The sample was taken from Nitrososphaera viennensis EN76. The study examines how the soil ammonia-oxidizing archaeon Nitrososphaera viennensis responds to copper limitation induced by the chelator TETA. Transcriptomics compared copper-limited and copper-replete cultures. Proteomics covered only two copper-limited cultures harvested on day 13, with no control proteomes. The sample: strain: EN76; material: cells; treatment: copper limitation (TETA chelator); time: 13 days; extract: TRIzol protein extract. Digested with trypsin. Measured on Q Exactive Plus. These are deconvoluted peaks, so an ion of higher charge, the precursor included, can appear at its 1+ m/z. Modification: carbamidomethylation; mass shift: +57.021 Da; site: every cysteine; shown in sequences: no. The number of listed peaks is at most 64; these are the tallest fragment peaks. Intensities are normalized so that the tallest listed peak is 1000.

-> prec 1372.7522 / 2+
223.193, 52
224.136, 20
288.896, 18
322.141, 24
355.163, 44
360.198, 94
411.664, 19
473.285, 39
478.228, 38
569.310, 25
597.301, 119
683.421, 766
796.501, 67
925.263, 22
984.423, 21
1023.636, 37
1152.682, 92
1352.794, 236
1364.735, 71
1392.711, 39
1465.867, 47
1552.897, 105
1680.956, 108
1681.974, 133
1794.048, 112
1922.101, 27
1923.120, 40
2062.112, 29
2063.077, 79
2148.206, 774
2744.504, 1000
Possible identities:
1) FKGYTPEQLQSLSIENLLPLLNAR, probability 0.99
Modifications: none; Chemical formula: C125H202N32O37; Calculated mass: 2743.4909 Da; Precursor error: -0.4 ppm; Bond coverage: 13 of 23; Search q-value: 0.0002; Observed mass: 2743.490 Da; Residues the ladder does not order: F1-T5, P6-E7, S13-I14, N16-L17, P19-L20, N22-R24
Ion assignments:
223.193, 52 = ?
224.136, 20 = ?
288.896, 18 = ?
322.141, 24 = internal-GYT
355.163, 44 = internal-PEQ
360.198, 94 = y3
411.664, 19 = ?
473.285, 39 = y4
478.228, 38 = ?
569.310, 25 = a5
597.301, 119 = b5
683.421, 766 = y6
796.501, 67 = y7
925.263, 22 = ?
984.423, 21 = ?
1023.636, 37 = y9
1152.682, 92 = y10
1352.794, 236 = y12
1364.735, 71 = ?
1392.711, 39 = b12
1465.867, 47 = y13
1552.897, 105 = y14
1680.956, 108 = y15
1681.974, 133 = y15 isotope
1794.048, 112 = y16
1922.101, 27 = y17
1923.120, 40 = y17 isotope
2062.112, 29 = b18
2063.077, 79 = ?
2148.206, 774 = y19
2744.504, 1000 = precursor